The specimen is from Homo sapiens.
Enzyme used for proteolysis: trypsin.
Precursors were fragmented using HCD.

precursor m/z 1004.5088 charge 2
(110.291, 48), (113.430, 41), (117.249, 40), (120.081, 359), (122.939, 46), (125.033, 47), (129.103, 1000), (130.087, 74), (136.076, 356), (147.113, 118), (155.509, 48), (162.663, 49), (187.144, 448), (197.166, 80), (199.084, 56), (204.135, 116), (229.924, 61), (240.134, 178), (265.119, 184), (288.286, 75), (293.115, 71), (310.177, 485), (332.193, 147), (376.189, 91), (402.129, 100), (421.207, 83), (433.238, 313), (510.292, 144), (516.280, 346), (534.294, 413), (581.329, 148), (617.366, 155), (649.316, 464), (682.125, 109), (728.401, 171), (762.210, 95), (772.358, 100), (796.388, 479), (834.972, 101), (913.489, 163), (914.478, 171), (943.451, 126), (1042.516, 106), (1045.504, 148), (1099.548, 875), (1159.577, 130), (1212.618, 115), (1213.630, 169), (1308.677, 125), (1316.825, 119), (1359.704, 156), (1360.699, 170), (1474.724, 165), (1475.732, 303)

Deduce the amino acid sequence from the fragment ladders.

Precursor (2+) at m/z 1004.5088: neutral mass 2007.003 Da.

In the y series, reading runs from the C-terminus and begins at water plus a proton (19.018):
y1 147.113: +128.095 = K
y2 310.177: +163.064 = Y
y4 510.292: +200.115 = possibly L/I + S, or T + V
y5 581.329: +71.037 = A
y6 728.401: +147.072 = F
y8 913.489: +185.088 = possibly A + N, or G + Q
y9 1042.516: +129.027 = E
y10 1099.548: +57.032 = G
y11 1212.618: +113.070 = L/I
y12 1359.704: +147.086 = F
y13 1474.724: +115.020 = D
Beyond the last y ion, up to the whole peptide (MH+): 533.29 = an unassigned stretch

b series, N-terminal end first, starting from the mass of a proton (1.007):
b2 293.115: +292.108 = possibly E + Y
b3 421.207: +128.092 = K
b4 534.294: +113.087 = L/I
b5 649.316: +115.022 = D
b6 796.388: +147.072 = F

Sequence with mass gaps: [292.108 Da]KLDFLGE[185.088 Da]FA[200.115 Da]YK. I and L are not distinguished.

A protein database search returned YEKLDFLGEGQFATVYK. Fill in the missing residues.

YE weighs 292.106, for the gap of 292.108.
GQ weighs 185.080, for the gap of 185.088.
TV weighs 200.116, for the gap of 200.115.
Total: 2006.999 Da calculated, 2007.003 Da from the precursor.

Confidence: 99%
Ion assignments: 147.113 is y1, 310.177 is y2, 510.292 is y4, 581.329 is y5, 728.401 is y6, 913.489 is y8, 1042.516 is y9, 1099.548 is y10, 1212.618 is y11, 1359.704 is y12, 1474.724 is y13, 293.115 is b2, 421.207 is b3, 534.294 is b4, 649.316 is b5, 796.388 is b6, 129.103 is y1-H2O, 130.087 is y1-NH3, 914.478 is y16-NH3++, 516.280 is b4-H2O, 265.119 is a2, 376.189 is int. LDF, 120.081 is Imm-F, 136.076 is Imm-Y, 1213.630 is y11 13C, 1360.699 is y12 13C